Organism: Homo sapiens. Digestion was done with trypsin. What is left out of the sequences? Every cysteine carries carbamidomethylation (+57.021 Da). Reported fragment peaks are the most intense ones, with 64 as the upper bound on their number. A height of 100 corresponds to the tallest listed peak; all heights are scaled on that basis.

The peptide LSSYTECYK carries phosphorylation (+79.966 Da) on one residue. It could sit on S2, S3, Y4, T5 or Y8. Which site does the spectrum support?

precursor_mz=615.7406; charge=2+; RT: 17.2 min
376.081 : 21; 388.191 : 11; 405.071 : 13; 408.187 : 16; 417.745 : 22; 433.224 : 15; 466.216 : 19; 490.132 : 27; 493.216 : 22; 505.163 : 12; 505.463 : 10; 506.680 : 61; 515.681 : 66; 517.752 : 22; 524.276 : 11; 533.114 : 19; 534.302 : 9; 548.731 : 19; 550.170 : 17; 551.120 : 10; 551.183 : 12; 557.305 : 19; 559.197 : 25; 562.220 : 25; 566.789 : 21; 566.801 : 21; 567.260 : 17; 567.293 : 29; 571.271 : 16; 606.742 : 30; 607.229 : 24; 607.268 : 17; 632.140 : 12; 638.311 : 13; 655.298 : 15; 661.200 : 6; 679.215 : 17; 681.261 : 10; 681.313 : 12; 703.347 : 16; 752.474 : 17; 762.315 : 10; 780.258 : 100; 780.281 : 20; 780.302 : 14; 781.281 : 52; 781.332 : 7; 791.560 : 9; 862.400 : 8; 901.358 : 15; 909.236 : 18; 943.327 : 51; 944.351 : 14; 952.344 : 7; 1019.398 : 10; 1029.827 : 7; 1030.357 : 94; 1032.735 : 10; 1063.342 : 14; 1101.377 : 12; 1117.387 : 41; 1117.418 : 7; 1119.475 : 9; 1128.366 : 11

The position is Y8, as in LSSYTECY(ph)K. The assignment to Y8 agrees with y3 at 550.170, y4 at 679.215 and b6 at 681.313, while the assignment to T5 does not. Ion(s) y3 at 550.170, y4 at 679.215 and y5 at 780.258: match for Y8, no match for Y4. Putting the modification on Y8 matches y4 at 679.215, y5 at 780.258 and y6 at 943.327; putting it on S3 does not.

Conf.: 99%
Interpreted peaks:
506.680,y7-H2O²⁺
515.681,y7²⁺
550.170,y3
559.197,y8²⁺
606.742,p-H2O²⁺
607.229,p-NH3²⁺
661.200,y4-H2O
679.215,y4
681.313,b6
780.258,y5
943.327,y6
1030.357,y7
1117.387,y8